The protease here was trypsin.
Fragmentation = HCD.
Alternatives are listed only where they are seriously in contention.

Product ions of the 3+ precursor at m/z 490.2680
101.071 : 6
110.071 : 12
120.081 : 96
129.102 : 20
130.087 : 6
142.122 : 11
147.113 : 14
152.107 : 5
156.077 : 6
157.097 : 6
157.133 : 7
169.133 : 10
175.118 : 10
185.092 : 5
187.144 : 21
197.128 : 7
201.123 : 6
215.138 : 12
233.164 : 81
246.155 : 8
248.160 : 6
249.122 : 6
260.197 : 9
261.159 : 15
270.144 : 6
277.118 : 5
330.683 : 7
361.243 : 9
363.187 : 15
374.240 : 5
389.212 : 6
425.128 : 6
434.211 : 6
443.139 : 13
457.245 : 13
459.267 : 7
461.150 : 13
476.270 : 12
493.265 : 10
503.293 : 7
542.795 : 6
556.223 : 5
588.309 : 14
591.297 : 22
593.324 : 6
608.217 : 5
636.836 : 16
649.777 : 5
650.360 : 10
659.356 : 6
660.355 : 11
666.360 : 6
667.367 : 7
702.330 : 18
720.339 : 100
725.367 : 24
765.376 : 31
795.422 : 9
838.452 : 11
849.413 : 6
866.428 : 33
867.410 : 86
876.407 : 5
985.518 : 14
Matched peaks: 175.118: y1; 459.267: y4; 588.309: y5; 725.367: y6; 363.187: y6^2; 838.452: y7; 985.518: y8; 493.265: y8^2; 542.795: y9^2; 593.324: y10^2; 636.836: y11^2; 457.245: y12^3; 197.128: b2; 591.297: b11^2; 169.133: a2; 110.071: immonium H; 120.081: immonium F
Putative IDs:
  VPSTVFIHENGIR - confident, 99%
Modified residues: none | Molecular formula: C66H105N19O19 | Intensity explained: 30% | Bonds covered: 11 of 12 | Precursor neutral mass: 1467.782 Da | Residues the ladder does not order: N10-G11